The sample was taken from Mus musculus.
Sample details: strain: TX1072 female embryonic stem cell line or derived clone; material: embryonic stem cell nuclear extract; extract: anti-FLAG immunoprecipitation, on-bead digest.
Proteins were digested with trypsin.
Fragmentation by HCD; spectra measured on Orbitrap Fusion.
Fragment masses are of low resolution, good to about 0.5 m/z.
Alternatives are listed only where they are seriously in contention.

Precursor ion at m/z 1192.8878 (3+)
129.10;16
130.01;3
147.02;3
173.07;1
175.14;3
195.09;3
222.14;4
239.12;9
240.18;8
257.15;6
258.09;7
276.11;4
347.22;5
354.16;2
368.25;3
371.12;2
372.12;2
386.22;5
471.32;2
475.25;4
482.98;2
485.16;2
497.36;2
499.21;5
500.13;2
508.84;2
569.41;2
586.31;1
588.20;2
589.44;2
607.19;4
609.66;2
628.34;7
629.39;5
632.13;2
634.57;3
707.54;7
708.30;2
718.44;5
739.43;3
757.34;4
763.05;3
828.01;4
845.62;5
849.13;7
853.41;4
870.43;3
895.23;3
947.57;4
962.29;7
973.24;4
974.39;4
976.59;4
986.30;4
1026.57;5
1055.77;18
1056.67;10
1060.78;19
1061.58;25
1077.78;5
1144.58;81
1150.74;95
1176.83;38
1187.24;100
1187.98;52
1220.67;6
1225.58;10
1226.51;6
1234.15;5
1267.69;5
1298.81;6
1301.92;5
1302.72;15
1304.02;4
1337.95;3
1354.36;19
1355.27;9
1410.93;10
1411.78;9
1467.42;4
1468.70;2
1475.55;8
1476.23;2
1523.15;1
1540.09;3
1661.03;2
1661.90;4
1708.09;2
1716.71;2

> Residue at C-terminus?
Lysine (K).

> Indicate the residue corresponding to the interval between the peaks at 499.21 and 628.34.
They sit 129.13 apart, and that matches glutamate (E) (residue mass 129.04).

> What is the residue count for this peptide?
29 residues in total.

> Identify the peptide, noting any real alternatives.
KQELEEICHDLEARVEEEEERCQYLQAEK
Est. probability: 99%

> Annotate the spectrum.
b2²⁺ or y1-H2O (129.10), y1 (147.02), b2-H2O (239.12), b2 (257.15), y2-H2O (258.09), y2 (276.11), y3 (347.22), b3-H2O (368.25), b3 (386.22), y4 (475.25), b4 (499.21), b4 isotope (500.13), y5 (588.20), b5 (628.34), b6-H2O (739.43), b6 (757.34), y13²⁺ (828.01), b7-NH3 (853.41), b7 (870.43), b17²⁺ (1026.57), y17²⁺ (1055.77), b28³⁺ (1144.58), y19²⁺ (1176.83), prec-H2O³⁺ (1187.24), b10 (1225.58), b10 isotope (1226.51), y20²⁺ (1234.15), y10 (1267.69), y21²⁺ (1302.72), y22²⁺ (1354.36), y23²⁺ (1410.93), y24²⁺ (1475.55)

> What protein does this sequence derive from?
Myosin-9 (Myh9, Q8VDD5), residues 910 to 938.

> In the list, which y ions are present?
y1, y2, y3, y4, y5, y10, y13, y17, y19, y20, y21, y22, y23 and y24.